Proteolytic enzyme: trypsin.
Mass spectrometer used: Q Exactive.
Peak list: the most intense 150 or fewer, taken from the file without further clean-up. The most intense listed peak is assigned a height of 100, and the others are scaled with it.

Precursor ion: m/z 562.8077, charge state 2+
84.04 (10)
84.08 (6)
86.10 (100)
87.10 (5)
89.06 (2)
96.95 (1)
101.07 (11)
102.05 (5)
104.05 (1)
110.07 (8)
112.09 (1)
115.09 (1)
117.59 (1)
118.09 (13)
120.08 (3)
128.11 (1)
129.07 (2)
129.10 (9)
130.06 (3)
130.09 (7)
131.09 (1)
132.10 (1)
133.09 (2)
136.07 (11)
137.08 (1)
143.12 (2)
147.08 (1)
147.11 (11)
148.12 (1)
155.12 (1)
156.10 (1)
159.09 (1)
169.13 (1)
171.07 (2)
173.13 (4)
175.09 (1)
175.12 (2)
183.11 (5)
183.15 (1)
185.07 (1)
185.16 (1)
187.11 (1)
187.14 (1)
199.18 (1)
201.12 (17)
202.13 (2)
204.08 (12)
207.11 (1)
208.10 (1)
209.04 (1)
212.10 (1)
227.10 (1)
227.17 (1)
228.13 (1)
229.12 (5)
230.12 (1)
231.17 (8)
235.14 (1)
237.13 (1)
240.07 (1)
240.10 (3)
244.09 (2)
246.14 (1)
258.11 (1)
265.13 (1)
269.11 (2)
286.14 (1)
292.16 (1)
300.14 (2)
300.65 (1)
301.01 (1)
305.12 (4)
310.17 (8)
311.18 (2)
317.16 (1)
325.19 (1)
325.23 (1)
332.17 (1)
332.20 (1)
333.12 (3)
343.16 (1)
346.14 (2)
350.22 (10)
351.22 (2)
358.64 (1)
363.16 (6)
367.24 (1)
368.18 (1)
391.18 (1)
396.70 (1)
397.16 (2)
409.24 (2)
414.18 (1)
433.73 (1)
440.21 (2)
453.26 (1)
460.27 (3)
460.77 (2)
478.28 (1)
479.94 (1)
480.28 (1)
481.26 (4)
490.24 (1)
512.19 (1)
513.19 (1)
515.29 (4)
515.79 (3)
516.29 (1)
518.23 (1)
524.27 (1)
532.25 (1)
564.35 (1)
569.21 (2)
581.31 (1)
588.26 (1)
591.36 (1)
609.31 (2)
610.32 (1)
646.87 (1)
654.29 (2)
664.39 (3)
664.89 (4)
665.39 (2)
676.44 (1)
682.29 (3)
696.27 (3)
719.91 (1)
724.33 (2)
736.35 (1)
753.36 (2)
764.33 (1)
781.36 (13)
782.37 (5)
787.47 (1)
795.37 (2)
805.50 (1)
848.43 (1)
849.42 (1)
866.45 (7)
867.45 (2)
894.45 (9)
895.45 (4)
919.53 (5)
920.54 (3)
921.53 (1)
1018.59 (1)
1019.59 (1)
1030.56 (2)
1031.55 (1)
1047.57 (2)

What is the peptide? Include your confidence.
IVHMQDGLIV
Assignment confidence: almost certain, 99%

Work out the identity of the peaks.
84.04 imm Q-NH3, 86.10 imm L/I, 87.10 imm L/I iso1, 101.07 imm Q, 104.05 imm M, 110.07 imm H, 118.09 y1, 185.16 a2, 199.18 internal-LI-CO, 227.17 internal-LI, 231.17 y2, 237.13 internal-VH, 269.11 internal-HM, 286.14 internal-DGL, 332.20 b3-H2O, 350.22 b3, 351.22 b3 iso1, 391.18 b7 2+, 397.16 internal-HMQ, 453.26 a4, 481.26 b4, 512.19 internal-HMQD, 609.31 b5, 610.32 b5 iso1, 724.33 b6, 753.36 a7, 781.36 b7, 782.37 b7 iso1, 866.45 a8, 894.45 b8, 895.45 b8 iso1